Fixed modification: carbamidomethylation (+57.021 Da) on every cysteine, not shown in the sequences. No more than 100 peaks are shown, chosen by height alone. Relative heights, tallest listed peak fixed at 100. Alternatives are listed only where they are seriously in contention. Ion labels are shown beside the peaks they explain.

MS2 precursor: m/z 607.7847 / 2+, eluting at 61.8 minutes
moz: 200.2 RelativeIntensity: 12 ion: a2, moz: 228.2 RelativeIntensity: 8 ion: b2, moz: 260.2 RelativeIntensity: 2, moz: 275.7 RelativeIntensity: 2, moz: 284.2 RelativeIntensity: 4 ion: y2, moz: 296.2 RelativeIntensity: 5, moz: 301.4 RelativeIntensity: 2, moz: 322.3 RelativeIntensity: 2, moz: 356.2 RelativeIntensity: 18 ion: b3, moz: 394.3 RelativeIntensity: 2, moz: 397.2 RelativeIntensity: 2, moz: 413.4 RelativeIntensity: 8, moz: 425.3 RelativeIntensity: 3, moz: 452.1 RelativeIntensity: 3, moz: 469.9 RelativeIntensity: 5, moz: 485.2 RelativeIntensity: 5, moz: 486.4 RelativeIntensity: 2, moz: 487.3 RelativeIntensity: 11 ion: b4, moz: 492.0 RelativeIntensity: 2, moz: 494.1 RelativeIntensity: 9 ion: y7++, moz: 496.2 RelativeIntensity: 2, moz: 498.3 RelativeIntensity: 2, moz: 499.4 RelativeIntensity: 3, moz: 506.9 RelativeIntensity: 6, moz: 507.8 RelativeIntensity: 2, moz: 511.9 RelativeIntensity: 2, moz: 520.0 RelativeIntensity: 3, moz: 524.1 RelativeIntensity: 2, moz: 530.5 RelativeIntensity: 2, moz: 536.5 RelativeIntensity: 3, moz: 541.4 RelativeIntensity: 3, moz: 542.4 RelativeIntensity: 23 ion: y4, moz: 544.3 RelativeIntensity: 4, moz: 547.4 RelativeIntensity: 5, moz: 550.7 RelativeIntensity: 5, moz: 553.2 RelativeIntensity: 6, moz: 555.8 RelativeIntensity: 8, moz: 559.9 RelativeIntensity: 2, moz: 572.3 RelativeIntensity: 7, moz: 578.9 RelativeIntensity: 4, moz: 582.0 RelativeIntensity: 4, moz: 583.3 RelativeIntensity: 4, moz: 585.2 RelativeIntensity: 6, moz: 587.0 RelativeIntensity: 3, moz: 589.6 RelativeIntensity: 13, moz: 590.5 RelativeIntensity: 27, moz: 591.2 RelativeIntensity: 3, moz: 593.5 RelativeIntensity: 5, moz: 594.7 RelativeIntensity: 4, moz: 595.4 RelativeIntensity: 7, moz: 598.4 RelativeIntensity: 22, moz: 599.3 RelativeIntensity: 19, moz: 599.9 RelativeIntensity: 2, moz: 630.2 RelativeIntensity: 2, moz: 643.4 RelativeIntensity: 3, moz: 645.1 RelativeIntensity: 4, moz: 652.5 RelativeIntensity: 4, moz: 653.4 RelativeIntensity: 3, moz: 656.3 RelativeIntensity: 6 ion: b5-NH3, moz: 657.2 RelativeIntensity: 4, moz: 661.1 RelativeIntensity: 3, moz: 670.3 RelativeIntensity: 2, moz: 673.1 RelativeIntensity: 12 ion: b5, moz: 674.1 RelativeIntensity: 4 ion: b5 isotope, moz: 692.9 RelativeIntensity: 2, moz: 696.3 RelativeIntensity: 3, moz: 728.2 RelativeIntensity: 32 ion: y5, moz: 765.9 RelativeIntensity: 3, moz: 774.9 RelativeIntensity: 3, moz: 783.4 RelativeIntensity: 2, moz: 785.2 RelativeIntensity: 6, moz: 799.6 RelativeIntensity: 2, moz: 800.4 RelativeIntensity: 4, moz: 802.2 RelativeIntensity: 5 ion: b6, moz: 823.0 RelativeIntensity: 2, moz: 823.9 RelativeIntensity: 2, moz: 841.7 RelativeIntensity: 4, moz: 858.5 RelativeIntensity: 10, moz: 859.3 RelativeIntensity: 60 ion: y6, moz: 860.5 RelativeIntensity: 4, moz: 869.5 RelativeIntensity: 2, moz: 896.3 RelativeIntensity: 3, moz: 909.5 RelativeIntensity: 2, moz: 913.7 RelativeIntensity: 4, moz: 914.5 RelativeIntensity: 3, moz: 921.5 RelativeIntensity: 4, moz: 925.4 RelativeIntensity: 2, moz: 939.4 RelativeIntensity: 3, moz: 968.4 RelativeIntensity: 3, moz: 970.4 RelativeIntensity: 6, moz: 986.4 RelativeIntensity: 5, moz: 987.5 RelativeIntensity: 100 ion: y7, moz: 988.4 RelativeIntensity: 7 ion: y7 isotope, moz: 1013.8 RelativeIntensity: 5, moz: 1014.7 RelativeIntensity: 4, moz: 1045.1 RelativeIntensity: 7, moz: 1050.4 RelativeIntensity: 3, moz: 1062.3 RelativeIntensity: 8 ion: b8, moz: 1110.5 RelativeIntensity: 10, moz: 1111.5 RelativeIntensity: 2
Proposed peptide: NLQMWEEMK(+6.02) - confident
Mods: a heavy SILAC label on K9
Molecular formula: C46[13C]6H81N13O16S2
Monoisotopic mass: 1213.5567 Da
Share of listed intensity explained: 46%
Backbone bonds with an ion: 7 of 8
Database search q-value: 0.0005
Taxon: Mus musculus
Measured neutral mass: 1213.555 Da
Residues whose order the peaks leave open: N1-L2

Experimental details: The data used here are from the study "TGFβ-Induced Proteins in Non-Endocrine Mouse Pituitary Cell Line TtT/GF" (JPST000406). Organism(s): Mus musculus. Experimental condition: strain: TtT/GF; material: cultured cells; silac mix: vehicle (light) and TGFβ (heavy); fraction: fraction 4. The digesting enzyme was trypsin. Mass spectrometer: LTQ Orbitrap. The fragment scans are low resolution (about ±0.5 m/z).